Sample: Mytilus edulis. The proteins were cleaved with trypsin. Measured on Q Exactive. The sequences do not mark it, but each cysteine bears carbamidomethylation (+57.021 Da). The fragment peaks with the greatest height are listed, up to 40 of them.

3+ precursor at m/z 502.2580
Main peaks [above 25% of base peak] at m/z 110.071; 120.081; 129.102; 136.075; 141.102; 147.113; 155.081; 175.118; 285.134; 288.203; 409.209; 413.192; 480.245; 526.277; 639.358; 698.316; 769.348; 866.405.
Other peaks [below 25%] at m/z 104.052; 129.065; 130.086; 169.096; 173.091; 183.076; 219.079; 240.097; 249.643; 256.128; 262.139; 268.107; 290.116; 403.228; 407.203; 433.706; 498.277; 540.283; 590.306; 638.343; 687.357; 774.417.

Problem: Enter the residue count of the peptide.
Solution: Length: 13 residues.

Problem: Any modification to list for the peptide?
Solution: No, nothing to report.

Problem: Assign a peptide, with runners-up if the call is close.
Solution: FHQLLPASMAFDK
Posterior probability: 0.99

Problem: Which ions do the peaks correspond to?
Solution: 413.192 is b3 | 120.081 is Imm-F | 285.134 is b2 | 526.277 is b4 | 110.071 is Imm-H | 129.102 is y1-18 | 639.358 is b5 | 698.316 is y6 | 480.245 is y4 | 147.113 is y1 | 769.348 is y7 | 409.209 is y3 | 141.102 is int. PA-28 | 866.405 is y8 | 262.139 is y2 | 290.116 is int. ASM | 130.086 is y1-17 | 433.706 is y8^2 | 169.096 is int. PA | 256.128 is int. PAS | 104.052 is Imm-M | 219.079 is int. SM | 498.277 is a4

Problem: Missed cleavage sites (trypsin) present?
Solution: No missed sites.

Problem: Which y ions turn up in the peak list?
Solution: y1, y2, y3, y4, y6, y7 and y8.